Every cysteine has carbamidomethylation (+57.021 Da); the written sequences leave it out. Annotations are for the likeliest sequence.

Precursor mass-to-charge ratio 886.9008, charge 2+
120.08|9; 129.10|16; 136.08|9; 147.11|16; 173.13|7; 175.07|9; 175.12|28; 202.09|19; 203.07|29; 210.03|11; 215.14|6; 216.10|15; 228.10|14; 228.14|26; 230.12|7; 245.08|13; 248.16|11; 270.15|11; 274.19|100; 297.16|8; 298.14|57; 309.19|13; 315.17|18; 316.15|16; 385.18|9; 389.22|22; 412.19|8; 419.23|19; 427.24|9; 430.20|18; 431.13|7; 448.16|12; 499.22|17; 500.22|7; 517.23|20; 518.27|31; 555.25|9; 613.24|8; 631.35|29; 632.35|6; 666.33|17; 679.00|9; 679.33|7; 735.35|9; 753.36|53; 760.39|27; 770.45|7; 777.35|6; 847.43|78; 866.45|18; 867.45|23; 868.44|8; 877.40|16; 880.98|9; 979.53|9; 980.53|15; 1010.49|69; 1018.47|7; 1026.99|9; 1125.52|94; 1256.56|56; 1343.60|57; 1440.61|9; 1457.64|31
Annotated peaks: {"136.08": "immonium Y", "175.07": "a2", "175.12": "y1", "202.09": "internal NS", "203.07": "b2", "228.14": "internal LN", "245.08": "internal ED", "274.19": "y2", "297.16": "internal SLN-H2O", "298.14": "b3-H2O", "315.17": "internal SLN", "316.15": "b3", "389.22": "y3", "412.19": "b4-H2O", "430.20": "b4", "448.16": "internal NSMD", "499.22": "b5-H2O", "517.23": "b5", "518.27": "y4", "631.35": "y5", "760.39": "y6", "847.43": "y7", "1010.49": "y8", "1125.52": "y9", "1256.56": "y10", "1343.60": "y11", "1440.61": "y12-NH3", "1457.64": "y12"}
Assignment: DSLNSMDYSEIEDVR
P(correct): 99%
PTMs: none | Calculated monoisotopic mass: 1771.7571 Da | Mass error: +16.9 ppm | Explained intensity: 68% | Bond coverage: 13 of 14 | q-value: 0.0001 | From protein: Phosphoribosylformylglycinamidine synthase subunit PurS (purS, A0A1D2K8G7) | Residues: 24-38 | Taxon: Brochothrix thermosphacta | Measured neutral mass: 1771.787 Da | Stretches of unproven order: D1-S2

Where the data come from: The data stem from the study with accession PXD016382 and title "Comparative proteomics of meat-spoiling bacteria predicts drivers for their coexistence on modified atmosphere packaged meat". Conditions of this sample: material: bacterial cells; medium: meat simulation medium; time: exponential growth phase. Digest: trypsin. Which instrument and fragmentation? Q Exactive HF-X and HCD.